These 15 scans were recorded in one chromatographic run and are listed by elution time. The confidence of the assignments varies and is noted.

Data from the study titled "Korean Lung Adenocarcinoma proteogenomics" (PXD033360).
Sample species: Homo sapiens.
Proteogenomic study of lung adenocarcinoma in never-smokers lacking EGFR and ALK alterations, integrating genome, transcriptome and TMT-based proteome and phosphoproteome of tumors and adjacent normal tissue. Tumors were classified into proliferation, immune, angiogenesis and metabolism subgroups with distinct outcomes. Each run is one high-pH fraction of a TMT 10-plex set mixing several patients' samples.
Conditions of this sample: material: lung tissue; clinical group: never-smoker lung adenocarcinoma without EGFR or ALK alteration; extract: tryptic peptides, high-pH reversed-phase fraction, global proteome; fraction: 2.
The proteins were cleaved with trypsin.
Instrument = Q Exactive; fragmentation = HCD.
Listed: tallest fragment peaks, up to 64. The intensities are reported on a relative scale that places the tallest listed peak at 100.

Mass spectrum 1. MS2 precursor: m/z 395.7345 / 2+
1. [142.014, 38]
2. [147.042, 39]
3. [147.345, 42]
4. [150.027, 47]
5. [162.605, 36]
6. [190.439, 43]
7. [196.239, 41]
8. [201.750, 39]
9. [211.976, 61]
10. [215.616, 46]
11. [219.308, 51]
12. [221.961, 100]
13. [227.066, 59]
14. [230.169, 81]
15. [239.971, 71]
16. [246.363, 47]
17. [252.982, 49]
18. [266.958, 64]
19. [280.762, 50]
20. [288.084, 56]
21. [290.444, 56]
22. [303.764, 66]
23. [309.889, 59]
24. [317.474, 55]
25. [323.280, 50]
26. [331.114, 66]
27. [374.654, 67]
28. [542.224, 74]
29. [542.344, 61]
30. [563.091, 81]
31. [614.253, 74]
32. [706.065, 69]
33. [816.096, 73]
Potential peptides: none found
Observed mass: 789.454 Da

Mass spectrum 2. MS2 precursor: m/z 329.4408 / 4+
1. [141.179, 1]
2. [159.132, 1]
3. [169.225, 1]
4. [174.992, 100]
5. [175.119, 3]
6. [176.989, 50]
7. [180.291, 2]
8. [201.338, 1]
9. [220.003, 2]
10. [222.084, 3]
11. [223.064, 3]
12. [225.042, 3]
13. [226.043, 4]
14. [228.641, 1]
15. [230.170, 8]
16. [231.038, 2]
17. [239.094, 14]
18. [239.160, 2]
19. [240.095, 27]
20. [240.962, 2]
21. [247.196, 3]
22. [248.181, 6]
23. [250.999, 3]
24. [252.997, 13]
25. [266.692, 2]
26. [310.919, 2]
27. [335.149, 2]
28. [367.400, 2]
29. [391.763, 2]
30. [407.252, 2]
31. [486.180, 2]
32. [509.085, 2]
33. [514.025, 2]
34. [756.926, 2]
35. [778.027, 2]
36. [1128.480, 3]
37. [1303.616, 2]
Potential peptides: no reliable match
Observed mass: 1313.734 Da

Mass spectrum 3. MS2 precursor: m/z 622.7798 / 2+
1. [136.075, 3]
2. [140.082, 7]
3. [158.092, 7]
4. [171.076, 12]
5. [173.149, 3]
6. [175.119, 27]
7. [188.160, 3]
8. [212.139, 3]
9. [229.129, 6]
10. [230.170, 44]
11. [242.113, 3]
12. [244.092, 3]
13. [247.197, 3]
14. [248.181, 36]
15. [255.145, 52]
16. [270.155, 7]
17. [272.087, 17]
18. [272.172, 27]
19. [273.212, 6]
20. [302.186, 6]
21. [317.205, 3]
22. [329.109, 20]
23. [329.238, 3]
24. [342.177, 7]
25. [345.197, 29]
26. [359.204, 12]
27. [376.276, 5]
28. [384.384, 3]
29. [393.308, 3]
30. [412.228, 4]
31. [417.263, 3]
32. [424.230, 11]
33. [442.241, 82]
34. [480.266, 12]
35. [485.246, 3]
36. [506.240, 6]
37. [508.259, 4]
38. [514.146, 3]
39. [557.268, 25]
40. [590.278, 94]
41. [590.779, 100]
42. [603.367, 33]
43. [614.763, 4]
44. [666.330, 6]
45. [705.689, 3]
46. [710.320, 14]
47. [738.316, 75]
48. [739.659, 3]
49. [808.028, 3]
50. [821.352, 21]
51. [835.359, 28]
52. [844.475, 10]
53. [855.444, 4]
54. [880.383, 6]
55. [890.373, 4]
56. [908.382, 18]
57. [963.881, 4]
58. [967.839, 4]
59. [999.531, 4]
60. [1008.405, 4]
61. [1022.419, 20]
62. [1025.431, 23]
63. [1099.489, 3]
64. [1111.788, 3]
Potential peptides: no confident match
Observed mass: 1243.545 Da

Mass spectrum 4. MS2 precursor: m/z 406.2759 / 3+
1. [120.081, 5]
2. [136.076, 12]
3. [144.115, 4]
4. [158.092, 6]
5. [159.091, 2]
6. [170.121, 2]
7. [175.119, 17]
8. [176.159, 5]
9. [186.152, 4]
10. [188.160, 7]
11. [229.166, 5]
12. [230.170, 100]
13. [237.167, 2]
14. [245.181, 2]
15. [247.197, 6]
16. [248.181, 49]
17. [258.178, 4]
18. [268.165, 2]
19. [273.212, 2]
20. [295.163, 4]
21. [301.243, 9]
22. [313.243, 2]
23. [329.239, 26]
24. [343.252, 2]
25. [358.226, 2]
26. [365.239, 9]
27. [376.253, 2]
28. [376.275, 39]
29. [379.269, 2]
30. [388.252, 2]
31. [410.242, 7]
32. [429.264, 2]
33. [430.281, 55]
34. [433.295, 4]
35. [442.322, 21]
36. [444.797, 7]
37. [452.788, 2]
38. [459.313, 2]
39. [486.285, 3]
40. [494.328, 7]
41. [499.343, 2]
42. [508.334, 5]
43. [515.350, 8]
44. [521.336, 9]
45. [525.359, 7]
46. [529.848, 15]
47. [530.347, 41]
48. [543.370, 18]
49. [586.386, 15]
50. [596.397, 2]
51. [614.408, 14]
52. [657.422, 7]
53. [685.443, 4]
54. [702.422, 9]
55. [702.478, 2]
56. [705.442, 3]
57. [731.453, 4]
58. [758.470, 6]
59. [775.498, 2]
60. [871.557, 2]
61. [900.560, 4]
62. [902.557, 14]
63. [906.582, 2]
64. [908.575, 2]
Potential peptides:
#1 (+229.16)-VLTAARK(+229.16) | highly likely, 95%
Calculated monoisotopic mass: 1215.8069 Da | Protein match: Peroxisomal 2,4-dienoyl-CoA reductase [(3E)-enoyl-CoA-producing] (DECR2, Q9NUI1) | Observed mass: 1215.806 Da | Residues the ladder does not order: none
Ion assignments:
230.170,tag ion
258.178,y2-NH3²⁺
301.243,a1
329.239,b1
376.275,y1
388.252,y5²⁺
442.322,b2
444.797,y6²⁺
515.350,y2-NH3
525.359,b3-H2O
543.370,b3
586.386,y3-NH3
596.397,b4-H2O
614.408,b4
657.422,y4-NH3
685.443,b5
758.470,y5-NH3
775.498,y5
871.557,y6-NH3

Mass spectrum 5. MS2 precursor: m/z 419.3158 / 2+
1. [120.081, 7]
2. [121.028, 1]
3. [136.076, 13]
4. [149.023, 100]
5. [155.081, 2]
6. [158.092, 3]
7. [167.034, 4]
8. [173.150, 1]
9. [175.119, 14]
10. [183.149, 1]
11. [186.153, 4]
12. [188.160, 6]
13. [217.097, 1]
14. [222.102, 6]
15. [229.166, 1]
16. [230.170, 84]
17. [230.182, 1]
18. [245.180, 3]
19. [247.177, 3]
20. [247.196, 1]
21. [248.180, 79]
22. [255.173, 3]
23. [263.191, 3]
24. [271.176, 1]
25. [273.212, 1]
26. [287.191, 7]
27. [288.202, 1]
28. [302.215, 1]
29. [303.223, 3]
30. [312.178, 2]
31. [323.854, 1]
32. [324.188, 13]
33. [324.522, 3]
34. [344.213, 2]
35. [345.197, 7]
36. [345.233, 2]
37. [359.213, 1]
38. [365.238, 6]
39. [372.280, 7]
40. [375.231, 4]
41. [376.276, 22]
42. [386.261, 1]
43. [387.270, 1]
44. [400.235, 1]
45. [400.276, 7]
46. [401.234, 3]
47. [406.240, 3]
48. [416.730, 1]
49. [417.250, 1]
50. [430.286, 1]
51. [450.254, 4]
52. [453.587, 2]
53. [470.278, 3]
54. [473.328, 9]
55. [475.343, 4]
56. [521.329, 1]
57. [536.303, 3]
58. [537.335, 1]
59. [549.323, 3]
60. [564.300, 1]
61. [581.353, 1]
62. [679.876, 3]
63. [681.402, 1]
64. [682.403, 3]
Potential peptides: unidentified
Observed mass: 836.617 Da

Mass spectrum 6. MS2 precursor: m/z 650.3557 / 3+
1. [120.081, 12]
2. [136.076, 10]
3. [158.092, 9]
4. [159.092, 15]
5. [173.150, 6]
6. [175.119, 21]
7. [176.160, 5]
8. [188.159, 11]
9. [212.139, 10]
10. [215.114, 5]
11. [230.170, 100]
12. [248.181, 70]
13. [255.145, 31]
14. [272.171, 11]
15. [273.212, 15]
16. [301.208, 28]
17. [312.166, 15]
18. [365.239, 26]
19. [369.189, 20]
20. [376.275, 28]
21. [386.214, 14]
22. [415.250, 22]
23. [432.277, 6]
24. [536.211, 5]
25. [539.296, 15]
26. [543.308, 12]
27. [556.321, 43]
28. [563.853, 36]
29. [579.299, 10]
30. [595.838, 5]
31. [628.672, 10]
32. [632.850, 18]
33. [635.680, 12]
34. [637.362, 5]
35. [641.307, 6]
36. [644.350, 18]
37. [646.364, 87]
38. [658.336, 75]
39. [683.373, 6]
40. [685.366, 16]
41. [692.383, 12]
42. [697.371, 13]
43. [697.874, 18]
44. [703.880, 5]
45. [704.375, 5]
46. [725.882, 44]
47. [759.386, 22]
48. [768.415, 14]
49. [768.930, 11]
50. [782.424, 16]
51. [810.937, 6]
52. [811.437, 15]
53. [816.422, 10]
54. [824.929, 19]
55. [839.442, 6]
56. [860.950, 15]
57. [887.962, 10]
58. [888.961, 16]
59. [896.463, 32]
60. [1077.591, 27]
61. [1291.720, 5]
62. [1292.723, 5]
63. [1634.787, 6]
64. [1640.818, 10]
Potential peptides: unidentified
Observed mass: 1948.045 Da

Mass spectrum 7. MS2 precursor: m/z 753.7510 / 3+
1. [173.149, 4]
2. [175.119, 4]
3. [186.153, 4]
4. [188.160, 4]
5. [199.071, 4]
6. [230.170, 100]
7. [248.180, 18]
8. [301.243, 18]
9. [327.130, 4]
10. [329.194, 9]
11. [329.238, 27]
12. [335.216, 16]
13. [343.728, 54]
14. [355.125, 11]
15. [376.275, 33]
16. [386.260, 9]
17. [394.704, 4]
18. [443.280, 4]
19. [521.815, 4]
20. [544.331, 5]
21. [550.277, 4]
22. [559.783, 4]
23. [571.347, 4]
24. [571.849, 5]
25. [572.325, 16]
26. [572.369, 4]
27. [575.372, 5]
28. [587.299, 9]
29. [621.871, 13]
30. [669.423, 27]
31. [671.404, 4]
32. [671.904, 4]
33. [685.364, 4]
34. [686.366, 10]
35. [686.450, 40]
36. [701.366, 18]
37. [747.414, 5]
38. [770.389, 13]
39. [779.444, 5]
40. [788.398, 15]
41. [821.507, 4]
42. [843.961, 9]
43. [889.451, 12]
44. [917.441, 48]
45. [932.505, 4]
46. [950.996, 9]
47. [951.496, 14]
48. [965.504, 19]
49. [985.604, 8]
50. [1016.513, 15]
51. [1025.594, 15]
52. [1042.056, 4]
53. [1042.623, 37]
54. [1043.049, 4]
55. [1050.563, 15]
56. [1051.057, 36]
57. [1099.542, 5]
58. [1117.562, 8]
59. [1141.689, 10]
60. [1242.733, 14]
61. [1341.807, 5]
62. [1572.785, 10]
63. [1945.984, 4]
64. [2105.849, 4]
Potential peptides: no reliable match
Observed mass: 2258.231 Da
Some peaks fit a peptide that may have been co-isolated: (+229.16)-VGGEESEVTVGGLEPGRK(+229.16) (3+, m/z 753.42): y1 376.275, b2 386.260, b3 443.280, b4 572.325, y4 686.450, b5 701.366, b6 788.398, b7 917.441, y7 985.604, b8 1016.513, y8 1042.623, b9 1117.562, y9 1141.689, y10 1242.733, y11 1341.807, b14 1572.785

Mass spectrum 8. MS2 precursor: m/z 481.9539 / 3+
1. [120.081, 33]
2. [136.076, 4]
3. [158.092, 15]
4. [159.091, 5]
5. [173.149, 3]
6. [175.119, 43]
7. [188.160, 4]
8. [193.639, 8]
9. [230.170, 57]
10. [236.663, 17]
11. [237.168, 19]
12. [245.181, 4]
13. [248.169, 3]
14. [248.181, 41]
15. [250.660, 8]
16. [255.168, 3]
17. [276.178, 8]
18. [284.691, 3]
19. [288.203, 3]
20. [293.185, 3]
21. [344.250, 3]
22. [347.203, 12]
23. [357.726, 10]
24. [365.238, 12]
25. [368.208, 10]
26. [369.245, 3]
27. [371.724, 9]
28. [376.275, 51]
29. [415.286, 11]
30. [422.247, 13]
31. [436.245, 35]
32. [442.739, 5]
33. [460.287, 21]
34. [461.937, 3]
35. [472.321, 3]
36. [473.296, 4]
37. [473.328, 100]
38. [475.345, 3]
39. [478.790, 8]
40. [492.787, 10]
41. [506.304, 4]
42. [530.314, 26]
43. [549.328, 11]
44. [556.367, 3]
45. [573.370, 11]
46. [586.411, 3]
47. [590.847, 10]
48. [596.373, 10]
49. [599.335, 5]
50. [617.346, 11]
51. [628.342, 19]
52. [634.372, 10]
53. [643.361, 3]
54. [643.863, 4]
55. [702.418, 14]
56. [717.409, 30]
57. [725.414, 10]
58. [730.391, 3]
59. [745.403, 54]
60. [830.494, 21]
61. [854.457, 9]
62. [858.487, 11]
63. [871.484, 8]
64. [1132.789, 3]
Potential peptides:
#1 (+229.16)-RNIEEILTAR | highly likely, 95%
Calculated monoisotopic mass: 1442.8408 Da | Protein match: DNL-type zinc finger protein (DNLZ, Q5SXM8) | Observed mass: 1442.840 Da | Residues the ladder does not order: I3-E4, T8-A9
Ion assignments:
158.092,y1-NH3
175.119,y1
193.639,b1²⁺
230.170,tag ion
250.660,b2²⁺
347.203,y3
371.724,b4²⁺
436.245,b5²⁺
460.287,y4
472.321,a2
492.787,b6²⁺
549.328,b7²⁺
573.370,y5
590.847,b8-H2O²⁺
596.373,b3-NH3
702.418,y6
725.414,b4-NH3
854.457,b5-NH3
871.484,b5

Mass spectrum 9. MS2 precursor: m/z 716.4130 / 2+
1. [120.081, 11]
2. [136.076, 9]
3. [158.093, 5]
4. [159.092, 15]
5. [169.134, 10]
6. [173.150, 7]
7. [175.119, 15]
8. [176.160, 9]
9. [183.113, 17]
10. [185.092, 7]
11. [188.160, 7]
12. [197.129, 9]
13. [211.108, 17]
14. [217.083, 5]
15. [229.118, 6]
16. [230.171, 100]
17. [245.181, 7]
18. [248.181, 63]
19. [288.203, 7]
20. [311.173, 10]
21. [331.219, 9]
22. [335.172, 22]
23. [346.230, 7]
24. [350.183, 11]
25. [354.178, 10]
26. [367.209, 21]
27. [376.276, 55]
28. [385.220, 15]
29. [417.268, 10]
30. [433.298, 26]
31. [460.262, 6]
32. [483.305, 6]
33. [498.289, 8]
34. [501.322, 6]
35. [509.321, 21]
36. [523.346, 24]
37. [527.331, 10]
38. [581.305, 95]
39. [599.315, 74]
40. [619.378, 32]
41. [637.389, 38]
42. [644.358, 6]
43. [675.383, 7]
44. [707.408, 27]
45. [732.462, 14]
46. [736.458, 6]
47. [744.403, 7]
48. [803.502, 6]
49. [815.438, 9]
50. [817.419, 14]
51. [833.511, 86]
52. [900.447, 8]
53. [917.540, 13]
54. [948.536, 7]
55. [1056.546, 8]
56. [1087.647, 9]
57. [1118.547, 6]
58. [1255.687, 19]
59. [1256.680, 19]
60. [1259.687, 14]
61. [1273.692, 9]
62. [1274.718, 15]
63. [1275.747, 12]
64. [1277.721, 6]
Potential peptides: no confident match
Observed mass: 1430.811 Da

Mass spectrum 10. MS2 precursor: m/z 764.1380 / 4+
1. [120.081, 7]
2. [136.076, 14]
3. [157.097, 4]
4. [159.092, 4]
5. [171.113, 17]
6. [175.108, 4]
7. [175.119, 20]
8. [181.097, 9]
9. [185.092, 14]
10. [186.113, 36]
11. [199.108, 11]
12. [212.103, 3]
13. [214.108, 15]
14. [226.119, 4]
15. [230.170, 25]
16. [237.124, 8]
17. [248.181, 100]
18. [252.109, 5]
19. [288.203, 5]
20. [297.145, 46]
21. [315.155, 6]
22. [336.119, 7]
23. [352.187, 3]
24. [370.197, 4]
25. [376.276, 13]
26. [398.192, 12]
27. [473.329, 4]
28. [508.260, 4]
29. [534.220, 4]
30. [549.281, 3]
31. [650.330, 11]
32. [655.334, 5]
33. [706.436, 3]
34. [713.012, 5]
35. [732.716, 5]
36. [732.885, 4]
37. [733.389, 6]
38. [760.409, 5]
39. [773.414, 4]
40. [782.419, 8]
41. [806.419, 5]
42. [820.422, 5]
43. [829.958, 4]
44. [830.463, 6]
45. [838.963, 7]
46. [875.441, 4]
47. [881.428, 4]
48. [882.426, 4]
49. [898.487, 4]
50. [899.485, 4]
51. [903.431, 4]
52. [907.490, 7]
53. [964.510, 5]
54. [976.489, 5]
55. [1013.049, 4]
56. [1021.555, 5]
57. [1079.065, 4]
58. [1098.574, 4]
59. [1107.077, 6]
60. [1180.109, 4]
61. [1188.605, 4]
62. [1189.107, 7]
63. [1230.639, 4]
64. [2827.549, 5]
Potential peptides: unidentified
Observed mass: 3052.523 Da

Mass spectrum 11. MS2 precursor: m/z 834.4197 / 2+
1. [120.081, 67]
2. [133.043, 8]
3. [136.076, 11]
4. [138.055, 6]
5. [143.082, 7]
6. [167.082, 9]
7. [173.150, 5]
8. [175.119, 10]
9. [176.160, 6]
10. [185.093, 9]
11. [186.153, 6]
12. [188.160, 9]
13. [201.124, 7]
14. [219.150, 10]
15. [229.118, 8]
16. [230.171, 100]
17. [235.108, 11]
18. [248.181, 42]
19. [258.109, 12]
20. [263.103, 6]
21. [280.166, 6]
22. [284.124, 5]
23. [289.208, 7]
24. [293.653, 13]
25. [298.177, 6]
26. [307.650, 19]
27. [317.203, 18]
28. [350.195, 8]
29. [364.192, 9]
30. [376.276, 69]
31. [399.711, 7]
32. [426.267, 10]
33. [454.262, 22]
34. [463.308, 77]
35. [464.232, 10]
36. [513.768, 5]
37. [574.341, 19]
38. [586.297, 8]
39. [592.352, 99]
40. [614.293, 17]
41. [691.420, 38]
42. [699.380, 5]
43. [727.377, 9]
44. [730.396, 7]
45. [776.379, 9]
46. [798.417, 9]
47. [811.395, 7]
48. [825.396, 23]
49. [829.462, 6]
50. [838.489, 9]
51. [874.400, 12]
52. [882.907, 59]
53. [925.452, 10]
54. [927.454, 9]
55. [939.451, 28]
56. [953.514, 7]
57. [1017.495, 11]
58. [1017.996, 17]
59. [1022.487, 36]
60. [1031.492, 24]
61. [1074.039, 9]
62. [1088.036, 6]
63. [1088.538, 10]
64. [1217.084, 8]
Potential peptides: unassigned
Observed mass: 1666.825 Da

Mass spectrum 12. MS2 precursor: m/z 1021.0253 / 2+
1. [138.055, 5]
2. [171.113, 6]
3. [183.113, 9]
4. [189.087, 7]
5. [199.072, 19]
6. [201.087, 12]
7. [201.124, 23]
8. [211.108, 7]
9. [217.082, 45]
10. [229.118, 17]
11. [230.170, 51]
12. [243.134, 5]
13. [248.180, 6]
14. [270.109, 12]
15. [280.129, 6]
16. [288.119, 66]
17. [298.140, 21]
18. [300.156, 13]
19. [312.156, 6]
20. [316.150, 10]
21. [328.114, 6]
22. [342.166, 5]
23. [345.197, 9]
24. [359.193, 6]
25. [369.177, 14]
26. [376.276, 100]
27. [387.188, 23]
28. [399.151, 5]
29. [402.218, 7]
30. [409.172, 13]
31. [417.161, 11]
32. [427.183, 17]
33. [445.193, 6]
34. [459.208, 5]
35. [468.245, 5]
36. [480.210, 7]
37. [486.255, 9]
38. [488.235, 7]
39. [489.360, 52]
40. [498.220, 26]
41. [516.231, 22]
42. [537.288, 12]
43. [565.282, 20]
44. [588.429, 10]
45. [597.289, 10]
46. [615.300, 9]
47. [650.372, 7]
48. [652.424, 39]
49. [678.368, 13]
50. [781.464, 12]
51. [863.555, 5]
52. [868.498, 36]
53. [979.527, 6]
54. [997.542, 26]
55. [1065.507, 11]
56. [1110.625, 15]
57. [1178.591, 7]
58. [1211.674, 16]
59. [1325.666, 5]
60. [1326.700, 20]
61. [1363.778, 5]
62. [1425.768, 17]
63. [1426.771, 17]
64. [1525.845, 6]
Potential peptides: unknown
Observed mass: 2040.036 Da
Some peaks fit a peptide that may have been co-isolated: (+229.16)-DGYISNGELFQVLK(+229.16) (2+, m/z 1021.07): y1 376.276, b2 402.218, y2 489.360, b3 565.282, y3 588.429, b4 678.368, y5 863.555, b8 1065.507, b9 1178.591, b10 1325.666, y10 1363.778

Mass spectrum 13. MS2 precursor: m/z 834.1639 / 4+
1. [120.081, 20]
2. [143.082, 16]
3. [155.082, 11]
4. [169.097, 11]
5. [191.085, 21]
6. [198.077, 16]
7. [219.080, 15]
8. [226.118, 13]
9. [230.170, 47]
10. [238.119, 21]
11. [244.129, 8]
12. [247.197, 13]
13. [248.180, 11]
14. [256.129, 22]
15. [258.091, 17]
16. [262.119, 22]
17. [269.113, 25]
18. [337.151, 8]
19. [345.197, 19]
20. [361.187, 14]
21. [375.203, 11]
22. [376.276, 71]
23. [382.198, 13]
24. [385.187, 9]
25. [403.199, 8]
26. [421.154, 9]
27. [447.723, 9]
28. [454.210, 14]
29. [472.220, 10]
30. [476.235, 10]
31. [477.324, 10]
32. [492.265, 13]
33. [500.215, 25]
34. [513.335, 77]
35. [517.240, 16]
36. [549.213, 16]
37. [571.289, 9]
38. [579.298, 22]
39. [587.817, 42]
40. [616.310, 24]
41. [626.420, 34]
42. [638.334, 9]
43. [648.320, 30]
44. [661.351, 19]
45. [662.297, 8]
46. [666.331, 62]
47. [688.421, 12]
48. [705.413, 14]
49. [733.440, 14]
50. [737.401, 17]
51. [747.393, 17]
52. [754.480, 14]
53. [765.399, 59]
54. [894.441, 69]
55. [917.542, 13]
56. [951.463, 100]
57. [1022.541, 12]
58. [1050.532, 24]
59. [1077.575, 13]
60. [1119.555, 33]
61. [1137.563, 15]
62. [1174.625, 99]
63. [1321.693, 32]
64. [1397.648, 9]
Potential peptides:
#1 (+229.16)-DFSSVEGVSMEPGTFNVFPC(+57.02)YQLHK(+229.16) | almost certain, 99%
Calculated monoisotopic mass: 3332.6252 Da | Protein match: Collagen alpha-1(XIV) chain (COL14A1, Q05707) | Observed mass: 3332.626 Da | Residues the ladder does not order: M10-E11, P12-V17
Ion assignments:
120.081,Imm-F
155.082,PG internal
191.085,SM-CO internal
219.080,SM internal
226.118,GVS-H2O internal
230.170,tag ion
238.119,PGT-H2O internal
244.129,GVS internal
256.129,PGT internal
258.091,PC(+57.02) internal
262.119,FN internal
345.197,b1
361.187,FNV internal
376.276,y1
403.199,PGTF internal
421.154,PC(+57.02)Y internal
492.265,b2
513.335,y2
517.240,PGTFN internal
549.213,PC(+57.02)YQ internal
579.298,b3
587.817,y7²⁺
616.310,PGTFNV internal
626.420,y3
638.334,a4
648.320,b4-H2O
661.351,y8²⁺
662.297,PC(+57.02)YQL internal
666.331,b4
737.401,a5
747.393,b5-H2O
754.480,y4
765.399,b5
894.441,b6
917.542,y5
951.463,b7
1022.541,a8
1050.532,b8
1077.575,y6
1119.555,b9-H2O
1137.563,b9
1174.625,y7
1321.693,y8
1397.648,b11

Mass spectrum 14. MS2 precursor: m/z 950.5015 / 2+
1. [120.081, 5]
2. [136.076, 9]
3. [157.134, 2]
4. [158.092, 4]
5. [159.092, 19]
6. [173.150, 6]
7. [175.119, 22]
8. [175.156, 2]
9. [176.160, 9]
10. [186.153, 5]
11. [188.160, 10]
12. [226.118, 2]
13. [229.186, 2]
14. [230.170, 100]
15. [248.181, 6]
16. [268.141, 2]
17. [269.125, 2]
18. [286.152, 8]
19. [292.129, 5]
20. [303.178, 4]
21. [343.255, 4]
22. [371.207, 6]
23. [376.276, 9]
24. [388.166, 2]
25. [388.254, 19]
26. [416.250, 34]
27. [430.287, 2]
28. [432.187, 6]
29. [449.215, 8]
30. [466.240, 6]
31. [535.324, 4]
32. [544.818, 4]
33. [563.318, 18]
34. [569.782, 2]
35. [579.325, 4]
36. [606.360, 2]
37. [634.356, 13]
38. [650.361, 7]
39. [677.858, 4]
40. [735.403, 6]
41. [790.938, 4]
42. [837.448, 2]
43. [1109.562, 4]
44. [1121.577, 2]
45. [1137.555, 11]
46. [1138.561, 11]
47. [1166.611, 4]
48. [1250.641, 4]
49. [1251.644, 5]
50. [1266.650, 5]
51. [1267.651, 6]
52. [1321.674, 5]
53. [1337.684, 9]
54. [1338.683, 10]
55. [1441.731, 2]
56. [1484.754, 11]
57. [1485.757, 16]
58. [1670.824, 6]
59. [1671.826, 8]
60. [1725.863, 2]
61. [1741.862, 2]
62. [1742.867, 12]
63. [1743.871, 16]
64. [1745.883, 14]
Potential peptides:
#1 (+229.16)-WFATTDWIAIYQR | almost certain, 99%
Calculated monoisotopic mass: 1898.9882 Da | Observed mass: 1898.988 Da | Residues the ladder does not order: T5-W7
Ion assignments:
120.081,Imm-F
136.076,Imm-Y
158.092,y1-NH3
159.092,Imm-W
175.119,y1
230.170,tag ion
286.152,y2-NH3
292.129,YQ internal
303.178,y2
371.207,WIA internal
388.254,a1
416.250,b1
449.215,y3-NH3
466.240,y3
535.324,a2
563.318,b2
579.325,y4
606.360,a3
634.356,b3
650.361,y5
735.403,b4
1109.562,a7
1137.555,b7
1138.561,b7+i
1250.641,b8
1251.644,b8+i
1266.650,y10
1267.651,y10+i
1321.674,b9
1337.684,y11
1338.683,y11+i
1484.754,y12
1485.757,y12+i

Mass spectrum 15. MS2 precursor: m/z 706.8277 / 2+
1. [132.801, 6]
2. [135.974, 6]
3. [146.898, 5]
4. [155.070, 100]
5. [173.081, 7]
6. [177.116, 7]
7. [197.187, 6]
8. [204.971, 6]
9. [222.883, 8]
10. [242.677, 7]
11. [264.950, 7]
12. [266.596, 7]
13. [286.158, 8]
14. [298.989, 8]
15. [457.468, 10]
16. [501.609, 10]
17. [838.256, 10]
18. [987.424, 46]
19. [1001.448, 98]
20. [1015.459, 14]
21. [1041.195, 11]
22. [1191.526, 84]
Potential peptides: unidentified
Observed mass: 1411.641 Da